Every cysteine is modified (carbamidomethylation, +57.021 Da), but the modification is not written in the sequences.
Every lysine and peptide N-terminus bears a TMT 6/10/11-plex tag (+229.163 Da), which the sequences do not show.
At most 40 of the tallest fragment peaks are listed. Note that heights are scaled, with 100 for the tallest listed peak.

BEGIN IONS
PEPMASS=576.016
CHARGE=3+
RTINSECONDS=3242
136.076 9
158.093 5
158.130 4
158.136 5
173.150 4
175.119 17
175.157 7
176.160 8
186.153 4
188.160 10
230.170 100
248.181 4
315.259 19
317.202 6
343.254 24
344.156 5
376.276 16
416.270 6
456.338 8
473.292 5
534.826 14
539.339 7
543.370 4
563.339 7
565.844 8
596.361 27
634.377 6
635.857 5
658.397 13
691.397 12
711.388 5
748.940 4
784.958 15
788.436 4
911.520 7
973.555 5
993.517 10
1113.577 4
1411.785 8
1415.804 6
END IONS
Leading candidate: IISDKDGYK
Chance of being right: 0.99
Modifications: only the fixed ones
Molecular formula: C70[13C]12H135N14[15N]3O22
Theoretical neutral mass: 1725.0281 Da
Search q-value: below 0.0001
Protein: Dipeptidyl peptidase 4 (Dpp4, P28843)
Precursor neutral mass: 1725.026 Da
Peak identities: 136.076 imm. Y, 230.170 whole tag, 315.259 a1+, 343.254 b1+, 376.276 y1+, 456.338 b2+, 534.826 y5++, 539.339 y2+, 543.370 b3+, 565.844 b6++, 596.361 y3+, 635.857 y7++, 658.397 b4+, 711.388 y4+

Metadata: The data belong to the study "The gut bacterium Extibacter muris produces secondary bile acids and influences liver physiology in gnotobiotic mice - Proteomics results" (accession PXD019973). Source organism: Mus musculus. Experimental condition: material: liver. Peptides were generated by digestion with trypsin. Acquired on Q Exactive HF.